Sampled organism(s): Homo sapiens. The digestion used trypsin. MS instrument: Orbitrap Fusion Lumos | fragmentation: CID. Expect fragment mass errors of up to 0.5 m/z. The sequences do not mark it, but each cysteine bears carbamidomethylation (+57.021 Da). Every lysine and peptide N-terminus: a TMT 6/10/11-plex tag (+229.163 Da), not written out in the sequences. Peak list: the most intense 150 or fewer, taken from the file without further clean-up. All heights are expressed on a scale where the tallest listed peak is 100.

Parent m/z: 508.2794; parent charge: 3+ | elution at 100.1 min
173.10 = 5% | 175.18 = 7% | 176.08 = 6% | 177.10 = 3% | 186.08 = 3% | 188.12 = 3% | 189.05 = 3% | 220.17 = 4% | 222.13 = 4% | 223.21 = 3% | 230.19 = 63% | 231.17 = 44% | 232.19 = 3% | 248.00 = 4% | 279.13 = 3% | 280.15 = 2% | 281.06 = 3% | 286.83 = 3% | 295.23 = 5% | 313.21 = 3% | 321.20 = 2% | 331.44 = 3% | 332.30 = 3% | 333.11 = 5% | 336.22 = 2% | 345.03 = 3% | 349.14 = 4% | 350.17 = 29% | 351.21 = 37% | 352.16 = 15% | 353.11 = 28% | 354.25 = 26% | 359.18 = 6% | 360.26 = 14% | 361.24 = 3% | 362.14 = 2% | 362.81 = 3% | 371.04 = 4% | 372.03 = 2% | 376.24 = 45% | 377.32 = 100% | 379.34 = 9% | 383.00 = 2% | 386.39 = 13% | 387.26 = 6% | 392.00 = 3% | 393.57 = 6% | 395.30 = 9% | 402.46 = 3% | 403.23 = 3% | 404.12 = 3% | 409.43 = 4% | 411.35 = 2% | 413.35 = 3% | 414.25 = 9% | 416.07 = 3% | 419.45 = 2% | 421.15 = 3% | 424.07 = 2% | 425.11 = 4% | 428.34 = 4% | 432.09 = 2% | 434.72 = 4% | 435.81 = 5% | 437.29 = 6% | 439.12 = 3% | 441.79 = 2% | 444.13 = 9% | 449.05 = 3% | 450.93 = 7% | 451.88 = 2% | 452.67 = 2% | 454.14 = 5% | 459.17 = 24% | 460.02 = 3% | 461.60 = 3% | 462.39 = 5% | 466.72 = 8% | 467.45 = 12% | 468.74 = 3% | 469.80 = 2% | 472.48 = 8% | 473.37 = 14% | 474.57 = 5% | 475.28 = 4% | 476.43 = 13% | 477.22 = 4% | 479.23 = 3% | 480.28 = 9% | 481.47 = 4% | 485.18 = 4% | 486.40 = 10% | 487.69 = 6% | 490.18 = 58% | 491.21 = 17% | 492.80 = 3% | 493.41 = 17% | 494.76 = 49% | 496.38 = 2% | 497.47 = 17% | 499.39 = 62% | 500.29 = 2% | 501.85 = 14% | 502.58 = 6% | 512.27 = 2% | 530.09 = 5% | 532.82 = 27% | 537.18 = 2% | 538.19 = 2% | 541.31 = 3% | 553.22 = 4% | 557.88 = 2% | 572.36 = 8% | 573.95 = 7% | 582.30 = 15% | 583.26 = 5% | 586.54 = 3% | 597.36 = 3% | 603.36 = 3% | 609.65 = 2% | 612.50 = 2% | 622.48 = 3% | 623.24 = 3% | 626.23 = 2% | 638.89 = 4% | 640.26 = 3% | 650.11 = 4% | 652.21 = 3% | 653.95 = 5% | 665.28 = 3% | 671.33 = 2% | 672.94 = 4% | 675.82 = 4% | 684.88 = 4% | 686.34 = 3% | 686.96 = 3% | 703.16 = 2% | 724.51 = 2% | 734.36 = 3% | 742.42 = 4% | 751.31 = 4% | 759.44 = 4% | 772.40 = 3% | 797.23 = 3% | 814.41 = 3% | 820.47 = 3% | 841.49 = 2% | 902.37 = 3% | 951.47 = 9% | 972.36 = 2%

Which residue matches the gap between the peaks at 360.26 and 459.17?
Between the peaks lies a gap of 98.91, matching valine (V), for which the residue mass is 99.07.

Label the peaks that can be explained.
175.18 -> y1, 230.19 -> y4(2+), 360.26 -> y3, 361.24 -> y3 13C, 376.24 -> b4(2+), 377.32 -> b1, 459.17 -> y4, 460.02 -> y4 13C, 467.45 -> b6-18(2+), 476.43 -> b6(2+), 532.82 -> b7(2+), 572.36 -> y5, 582.30 -> b8(2+), 951.47 -> b6

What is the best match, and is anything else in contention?
FCDVSLLVQGR (prob. 99%)

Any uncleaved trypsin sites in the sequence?
Missed sites: 0.

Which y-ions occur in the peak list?
y1, y3, y4 and y5.

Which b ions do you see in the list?
b1, b4, b6, b7 and b8.